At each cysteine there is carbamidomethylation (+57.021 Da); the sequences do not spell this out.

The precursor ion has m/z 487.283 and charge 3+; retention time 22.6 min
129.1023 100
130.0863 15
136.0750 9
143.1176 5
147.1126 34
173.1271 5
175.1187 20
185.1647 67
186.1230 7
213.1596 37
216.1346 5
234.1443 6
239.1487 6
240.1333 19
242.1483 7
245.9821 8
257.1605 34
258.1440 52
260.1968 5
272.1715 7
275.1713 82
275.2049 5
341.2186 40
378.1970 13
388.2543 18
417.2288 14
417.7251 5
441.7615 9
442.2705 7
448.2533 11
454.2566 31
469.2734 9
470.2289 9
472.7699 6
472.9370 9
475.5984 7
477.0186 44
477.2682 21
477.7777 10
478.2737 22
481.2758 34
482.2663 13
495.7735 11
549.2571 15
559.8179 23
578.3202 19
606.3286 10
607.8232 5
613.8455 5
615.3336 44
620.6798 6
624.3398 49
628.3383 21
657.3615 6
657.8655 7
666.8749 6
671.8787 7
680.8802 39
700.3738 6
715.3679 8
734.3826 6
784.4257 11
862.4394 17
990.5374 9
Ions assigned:
129.1023  y1-H2O
130.0863  y1-NH3
147.1126  y1
185.1647  a2
213.1596  b2
216.1346  y2-H2O
234.1443  y2
378.1970  y4
441.7615  b7^2
454.2566  y12^3
477.2682  y5
481.2758  parent-H2O^3
495.7735  y9^2
559.8179  y10^2
578.3202  y6
613.8455  b11^2
615.3336  y11-H2O^2
624.3398  y11^2
657.3615  b12^2
657.8655  b12^2 M+1
671.8787  y12-H2O^2
680.8802  y12^2
715.3679  y7
862.4394  y8
990.5374  y9
Candidate: VLEKKFHTVSGSK
How sure: 90%
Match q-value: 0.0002
Neutral mass: 1458.827 Da

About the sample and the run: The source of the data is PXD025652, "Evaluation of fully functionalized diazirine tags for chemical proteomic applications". The sample is from Homo sapiens. The enzyme used for digestion was trypsin. The measurements used Orbitrap Fusion Lumos as the mass spectrometer and HCD for fragmentation.